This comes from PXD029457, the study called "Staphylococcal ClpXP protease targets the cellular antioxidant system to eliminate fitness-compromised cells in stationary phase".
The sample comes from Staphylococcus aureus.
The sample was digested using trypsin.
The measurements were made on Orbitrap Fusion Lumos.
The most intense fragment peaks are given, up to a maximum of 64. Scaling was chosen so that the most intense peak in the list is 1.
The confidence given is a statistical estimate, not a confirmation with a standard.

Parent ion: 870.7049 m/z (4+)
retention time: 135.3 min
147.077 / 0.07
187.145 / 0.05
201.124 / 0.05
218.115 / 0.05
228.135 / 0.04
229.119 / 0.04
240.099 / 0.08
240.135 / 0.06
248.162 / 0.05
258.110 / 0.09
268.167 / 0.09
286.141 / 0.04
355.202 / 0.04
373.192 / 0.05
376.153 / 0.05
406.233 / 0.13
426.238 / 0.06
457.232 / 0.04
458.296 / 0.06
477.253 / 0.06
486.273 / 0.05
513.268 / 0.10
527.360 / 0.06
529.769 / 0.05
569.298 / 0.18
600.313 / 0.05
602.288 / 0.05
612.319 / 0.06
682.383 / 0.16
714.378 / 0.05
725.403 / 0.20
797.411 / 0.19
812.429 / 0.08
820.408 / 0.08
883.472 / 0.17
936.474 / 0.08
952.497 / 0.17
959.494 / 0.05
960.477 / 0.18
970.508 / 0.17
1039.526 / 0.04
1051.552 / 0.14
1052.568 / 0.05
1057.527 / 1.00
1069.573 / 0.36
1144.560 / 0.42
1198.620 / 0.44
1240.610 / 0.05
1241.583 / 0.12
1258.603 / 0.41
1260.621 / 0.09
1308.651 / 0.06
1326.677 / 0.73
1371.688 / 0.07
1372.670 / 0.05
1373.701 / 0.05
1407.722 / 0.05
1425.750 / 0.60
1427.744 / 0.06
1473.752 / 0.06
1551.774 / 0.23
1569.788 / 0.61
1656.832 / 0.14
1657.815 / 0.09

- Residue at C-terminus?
  That is lysine (K).

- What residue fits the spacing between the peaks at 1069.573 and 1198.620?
  It works out to 129.047, which fits glutamate (E) (residue mass 129.043).

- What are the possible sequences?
  [Gln->pyro-Glu]-QKPFQLSASVEQVLATLSPTLNSPYDLYGTTK
Estimated probability: 0.99
Not ruled out: none

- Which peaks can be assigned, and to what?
  1057.527 is y9, 1326.677 is b12, 1569.788 is y14, 1425.750 is b13, 1198.620 is b11, 1144.560 is y10, 1258.603 is y11, 1069.573 is b10, 1551.774 is y14-H2O, 725.403 is b6, 797.411 is y7, 569.298 is y5, 960.477 is y8, 970.508 is b9, 883.472 is b8, 952.497 is b9-H2O, 682.383 is y6, 1656.832 is y15, 406.233 is y4, 1241.583 is y11-NH3, 513.268 is PTLNS internal, 258.110 is EQ internal, 812.429 is b7, 240.099 is EQ-H2O internal, 820.408 is y15-NH3++, 1371.688 is y12, 612.319 is b5, 426.238 is PTLN internal, 240.135 is b2, 373.192 is PFQ internal, 248.162 is y2, 201.124 is LS internal, 486.273 is PFQL internal, 376.153 is PYD internal, 229.119 is VE internal, 286.141 is SPT internal, 1039.526 is y9-H2O, 228.135 is QV internal

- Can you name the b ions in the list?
  b2, b5, b6, b7, b8, b9, b10, b11, b12 and b13.

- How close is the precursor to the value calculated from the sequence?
  Expected m/z 870.7041; deviation +1.0 ppm.

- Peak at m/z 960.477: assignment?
  The ion y8 accounts for m/z 960.477: the last 8 residues (YDLYGTTK), charge 1+.

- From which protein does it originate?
  Oligopeptidase F (Q84AN9), residues 153 to 184 (shared; other genes: 7).